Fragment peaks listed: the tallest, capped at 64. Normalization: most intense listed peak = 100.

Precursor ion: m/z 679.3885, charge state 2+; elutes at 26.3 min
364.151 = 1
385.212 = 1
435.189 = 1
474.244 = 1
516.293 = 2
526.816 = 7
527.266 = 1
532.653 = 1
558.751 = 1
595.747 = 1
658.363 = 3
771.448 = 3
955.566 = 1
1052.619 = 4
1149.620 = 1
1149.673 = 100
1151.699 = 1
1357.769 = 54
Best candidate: HAPPALLAAQNVR (almost certain)
Modified residues: none
Formula: C60H100N20O16
Precursor error: -0.1 ppm
Explained intensity: 94%
Bond coverage: 7 of 12
Taxon: Caulobacter vibrioides
Residues whose order the peaks leave open: H1-A2, Q10-R13
What each peak is:
364.151 = 1 <?>
385.212 = 1 <?>
435.189 = 1 <?>
474.244 = 1 <b5>
516.293 = 2 <y4>
526.816 = 7 <y10^2>
527.266 = 1 <?>
532.653 = 1 <?>
558.751 = 1 <?>
595.747 = 1 <?>
658.363 = 3 <y6>
771.448 = 3 <b8>
955.566 = 1 <y9>
1052.619 = 4 <y10>
1149.620 = 1 <?>
1149.673 = 100 <y11>
1151.699 = 1 <?>
1357.769 = 54 <precursor>

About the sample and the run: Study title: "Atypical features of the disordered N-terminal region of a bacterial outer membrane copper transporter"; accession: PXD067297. In terms of species, the sample is from Caulobacter vibrioides NA1000. Sample conditions: strain: NA1000; medium: PYE. Digestion of the proteins employed trypsin. For these measurements the instrument was timsTOF Pro.